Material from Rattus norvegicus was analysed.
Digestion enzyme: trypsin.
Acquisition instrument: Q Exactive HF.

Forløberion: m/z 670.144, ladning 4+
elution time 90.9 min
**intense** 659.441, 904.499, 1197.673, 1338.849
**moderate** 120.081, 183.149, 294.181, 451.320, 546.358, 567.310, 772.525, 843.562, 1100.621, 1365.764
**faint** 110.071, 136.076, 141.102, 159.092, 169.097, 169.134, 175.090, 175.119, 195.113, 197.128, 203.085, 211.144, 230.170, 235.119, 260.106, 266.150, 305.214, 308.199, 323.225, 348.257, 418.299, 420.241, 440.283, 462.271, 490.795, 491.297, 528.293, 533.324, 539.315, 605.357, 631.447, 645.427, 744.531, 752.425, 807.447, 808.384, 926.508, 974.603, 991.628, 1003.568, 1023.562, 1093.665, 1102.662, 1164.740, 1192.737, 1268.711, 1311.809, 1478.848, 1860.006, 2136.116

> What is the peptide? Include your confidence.
(+304.21)-IQLIAMQPIPAPPVPHPVLADR
Est. probability: 99%

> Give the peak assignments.
175.119 y1, 807.447 y7, 904.499 y8, 1003.568 y9, 1100.621 y10, 1197.673 y11, 1268.711 y12, 1365.764 y13, 1478.848 y14, 418.299 b1, 546.358 b2, 659.441 b3, 772.525 b4, 843.562 b5, 974.603 b6, 1102.662 b7, 631.447 a3, 744.531 a4, 141.102 internal-PA-CO, 169.097 internal-PA, 169.134 internal-PV-CO, 175.090 internal-AM-CO, 183.149 internal-PI-CO, 195.113 internal-PP, 197.128 internal-PV, 203.085 internal-AM, 211.144 internal-PI, 235.119 internal-PH, 260.106 internal-MQ, 266.150 internal-PAP, 294.181 internal-PPV, 308.199 internal-PIP, 462.271 internal-PAPPV, 528.293 internal-PPVPH, 110.071 Imm-H, 305.214 intact tag

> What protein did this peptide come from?
KIAA1549 homolog (Kiaa1549, D3Z9D0), residues 1472 to 1493 (other genes whose proteins hold it: 1).

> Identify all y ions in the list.
y1, y7, y8, y9, y10, y11, y12, y13 and y14.

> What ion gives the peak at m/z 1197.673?
At m/z 1197.673 the ion is y11, which denotes the last 11 residues (PPVPHPVLADR), charge 1+.